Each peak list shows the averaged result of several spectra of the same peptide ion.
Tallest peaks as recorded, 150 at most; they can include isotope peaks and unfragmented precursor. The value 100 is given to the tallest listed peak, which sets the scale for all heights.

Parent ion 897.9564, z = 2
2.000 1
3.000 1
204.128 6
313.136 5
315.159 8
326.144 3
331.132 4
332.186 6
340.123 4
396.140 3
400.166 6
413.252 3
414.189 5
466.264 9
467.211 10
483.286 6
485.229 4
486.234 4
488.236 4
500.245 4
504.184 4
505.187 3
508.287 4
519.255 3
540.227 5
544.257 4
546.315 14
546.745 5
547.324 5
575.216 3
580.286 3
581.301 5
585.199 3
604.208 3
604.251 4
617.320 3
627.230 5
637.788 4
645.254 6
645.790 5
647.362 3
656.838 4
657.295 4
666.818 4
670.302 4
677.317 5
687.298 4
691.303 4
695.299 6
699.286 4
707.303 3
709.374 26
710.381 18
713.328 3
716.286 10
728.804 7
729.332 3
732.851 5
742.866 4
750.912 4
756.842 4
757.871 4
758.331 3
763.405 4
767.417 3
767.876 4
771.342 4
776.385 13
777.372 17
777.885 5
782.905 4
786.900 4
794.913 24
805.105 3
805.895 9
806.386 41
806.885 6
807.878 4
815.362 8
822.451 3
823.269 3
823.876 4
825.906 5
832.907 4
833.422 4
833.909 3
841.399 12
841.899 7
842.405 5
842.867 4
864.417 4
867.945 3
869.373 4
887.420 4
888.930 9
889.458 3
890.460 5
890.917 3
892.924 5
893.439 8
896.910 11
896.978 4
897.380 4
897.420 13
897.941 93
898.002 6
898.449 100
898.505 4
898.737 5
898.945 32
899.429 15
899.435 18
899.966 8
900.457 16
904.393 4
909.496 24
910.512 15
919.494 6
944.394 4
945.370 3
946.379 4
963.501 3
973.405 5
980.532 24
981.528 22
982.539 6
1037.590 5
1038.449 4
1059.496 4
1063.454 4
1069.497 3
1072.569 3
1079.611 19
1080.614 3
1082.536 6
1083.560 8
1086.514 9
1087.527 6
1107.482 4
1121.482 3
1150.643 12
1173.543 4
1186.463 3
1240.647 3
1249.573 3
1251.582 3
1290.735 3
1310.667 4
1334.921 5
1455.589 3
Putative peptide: IAGN[+0.9840]GAC[+57.0215]AVASLYTLQGK, probability 0.99
Elemental formula: C77H127N21O26S
Intensity explained: 54%
Ions assigned: y2 204.128; y3-NH3 315.159; y3 332.186; b5 414.189; b6-H2O 467.211; b6 485.229; y5 546.315; y5 isotope 547.324; b7-H2O 627.230; b7 645.254; b8-NH3 699.286; y6 709.374; y6 isotope 710.381; b8 716.286; y15²⁺ 777.372; y15²⁺ isotope 777.885; y16²⁺ 805.895; b9 815.362; y7 822.451; y17-NH3²⁺ 832.907; y17-NH3²⁺ isotope 833.422; y17-NH3²⁺ 2nd isotope 833.909; y17²⁺ 841.399; y17²⁺ isotope 841.899; y17²⁺ 2nd isotope 842.405; b10-NH3 869.373; p-H2O²⁺ 888.930; p-NH3²⁺ 889.458; p²⁺ 897.941; p²⁺ isotope 898.449; p²⁺ 2nd isotope 898.945; p²⁺ 3rd isotope 899.435; y8 909.496; y8 isotope 910.512; y9-NH3 963.501; b11 973.405; y9 980.532; y9 isotope 981.528; y9 2nd isotope 982.539; b12-NH3 1069.497; y10 1079.611; y10 isotope 1080.614; b12 1086.514; b12 isotope 1087.527; y11 1150.643; b13 1249.573; y12 1310.667

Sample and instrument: The origin of the sample is Zea mays. Fragmentation: CID.